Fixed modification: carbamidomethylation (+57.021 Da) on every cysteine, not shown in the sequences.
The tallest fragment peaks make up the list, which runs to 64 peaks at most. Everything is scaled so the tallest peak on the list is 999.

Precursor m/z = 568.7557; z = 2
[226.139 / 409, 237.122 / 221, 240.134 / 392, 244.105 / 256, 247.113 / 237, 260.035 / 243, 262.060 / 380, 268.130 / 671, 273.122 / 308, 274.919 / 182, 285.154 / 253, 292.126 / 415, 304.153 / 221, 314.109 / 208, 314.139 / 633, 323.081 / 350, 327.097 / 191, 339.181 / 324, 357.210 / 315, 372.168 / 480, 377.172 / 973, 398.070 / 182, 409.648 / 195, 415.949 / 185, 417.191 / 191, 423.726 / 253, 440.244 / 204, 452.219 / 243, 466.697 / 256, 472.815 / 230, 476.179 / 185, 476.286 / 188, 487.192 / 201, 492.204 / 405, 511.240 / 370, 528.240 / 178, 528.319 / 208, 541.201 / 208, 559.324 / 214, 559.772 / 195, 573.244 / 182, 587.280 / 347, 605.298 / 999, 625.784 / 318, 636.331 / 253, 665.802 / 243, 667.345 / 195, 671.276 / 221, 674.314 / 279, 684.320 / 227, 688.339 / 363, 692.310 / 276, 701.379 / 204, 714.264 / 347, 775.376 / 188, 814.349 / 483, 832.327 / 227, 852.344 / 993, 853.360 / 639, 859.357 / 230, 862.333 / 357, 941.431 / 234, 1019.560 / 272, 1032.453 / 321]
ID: NGICSIDSDR (98%)
PTMs: only the fixed ones | Molecular formula: C43H73N15O19S | Calculated monoisotopic mass: 1135.4928 Da | Precursor mass error: +3.6 ppm | Explained intensity: 28% | Cleavages seen: 5 of 9 | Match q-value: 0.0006 | Source protein: Putative mitochondrial translation system component PET127 (PET127, P32606) | Position in protein: 321-330 | Species: Saccharomyces cerevisiae | Precursor neutral mass: 1135.497 Da
Ion assignments: 268.130 b3-NH3; 273.122 y2-NH3; 285.154 b3; 377.172 y3; 476.179 int. CSID; 492.204 y4; 587.280 y5-H2O; 605.298 y5; 674.314 y6-H2O; 692.310 y6; 852.344 y7

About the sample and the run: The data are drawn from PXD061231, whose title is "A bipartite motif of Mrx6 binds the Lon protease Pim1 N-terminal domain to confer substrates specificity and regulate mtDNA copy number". The biological material was derived from Saccharomyces cerevisiae. Recorded for this sample: material: mitochondria. Peptides were produced with trypsin as the protease. Instrument used: impact II. Fragment m/z values are singly charged equivalents where a charge could be assigned, and as recorded otherwise.